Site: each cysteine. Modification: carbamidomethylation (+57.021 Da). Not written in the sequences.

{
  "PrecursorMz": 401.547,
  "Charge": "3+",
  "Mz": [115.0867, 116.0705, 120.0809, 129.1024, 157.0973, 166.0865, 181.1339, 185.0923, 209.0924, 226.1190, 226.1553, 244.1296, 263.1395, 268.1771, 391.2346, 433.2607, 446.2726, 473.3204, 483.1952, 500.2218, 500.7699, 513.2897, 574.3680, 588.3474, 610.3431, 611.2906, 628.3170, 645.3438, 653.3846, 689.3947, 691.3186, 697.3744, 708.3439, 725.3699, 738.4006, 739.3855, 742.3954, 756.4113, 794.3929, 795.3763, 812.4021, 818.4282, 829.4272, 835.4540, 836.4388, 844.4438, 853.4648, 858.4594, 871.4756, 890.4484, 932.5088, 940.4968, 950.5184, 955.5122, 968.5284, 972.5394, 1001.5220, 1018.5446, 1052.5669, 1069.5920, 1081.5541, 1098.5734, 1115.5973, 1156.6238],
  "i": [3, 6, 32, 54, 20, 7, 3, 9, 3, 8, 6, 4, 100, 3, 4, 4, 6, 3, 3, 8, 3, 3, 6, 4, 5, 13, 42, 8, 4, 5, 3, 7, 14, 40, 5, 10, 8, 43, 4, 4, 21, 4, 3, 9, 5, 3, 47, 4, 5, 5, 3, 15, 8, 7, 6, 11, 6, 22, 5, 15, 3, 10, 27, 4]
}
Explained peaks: 166.09 (y1), 263.14 (y2), 391.23 (y3), 890.45 (y7), 1018.54 (y8), 1115.60 (y9), 185.09 (b2), 157.10 (b3(2+)), 697.37 (b6), 812.40 (b7), 940.50 (b8), 1001.52 (y8-NH3), 500.77 (y8-H2O(2+)), 1098.57 (y9-NH3), 794.39 (b7-H2O), 795.38 (b7-NH3), 500.22 (internal-RNND), 513.29 (internal-KRNN), 610.34 (internal-PKRNN), 725.37 (internal-PKRNND), 120.08 (Imm-F)
Possible sequences:
1. SPKRNNDKPF (confident)
Elemental formula: C52H83N17O16 | Calculated monoisotopic mass: 1201.6204 Da | Backbone bonds with an ion: 7 of 9 | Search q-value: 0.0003 | From protein: Elongation factor G, mitochondrial (gfm-1, Q9XV52) | Location: 341-350 | Taxon: Caenorhabditis elegans | Neutral mass: 1201.619 Da | Order not fixed by the main ion series: R4-N6

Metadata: Origin (species): Caenorhabditis elegans. The sample: strain: syp-4::ha(ie29); gfp::cosa-1(meIs8); genotype: HA-tagged SYP-4, GFP-tagged COSA-1; material: meiotic nuclei from germline; time: young adult (48 hours after L1); medium: peptone-enriched nematode growth medium with E. coli OP50; treatment: bait: anti-HA antibody (SYP-4::HA); extract: anti-HA immunoprecipitation, in-gel digestion. Protein cleavage by chymotrypsin.